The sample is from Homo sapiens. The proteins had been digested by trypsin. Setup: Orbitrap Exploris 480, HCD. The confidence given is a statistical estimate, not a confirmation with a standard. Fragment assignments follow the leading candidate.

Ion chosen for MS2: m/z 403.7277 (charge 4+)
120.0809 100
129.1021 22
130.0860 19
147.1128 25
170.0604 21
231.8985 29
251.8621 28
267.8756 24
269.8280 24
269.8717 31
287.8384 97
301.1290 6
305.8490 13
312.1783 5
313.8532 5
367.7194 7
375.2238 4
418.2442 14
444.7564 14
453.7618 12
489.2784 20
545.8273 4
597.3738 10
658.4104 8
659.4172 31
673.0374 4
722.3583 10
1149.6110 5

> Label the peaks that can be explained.
147.1128 y1 +K
375.2238 y3 +LD
597.3738 b5
367.7194 b6++ +H
418.2442 b7++ +T
453.7618 b8++ +A
489.2784 b9++ +A
545.8273 b10++ +L
129.1021 y1-H2O
130.0860 y1-NH3
444.7564 b8-H2O++

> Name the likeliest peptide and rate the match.
RLDLVHTAALM[+15.9949]LDK (confidence 99%)

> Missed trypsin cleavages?
It contains 1, located after R1.

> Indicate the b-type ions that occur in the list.
b5, b6, b7, b8, b9 and b10.

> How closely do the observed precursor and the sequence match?
The theoretical value, m/z 403.7276, yields a relative error of +0.2 ppm.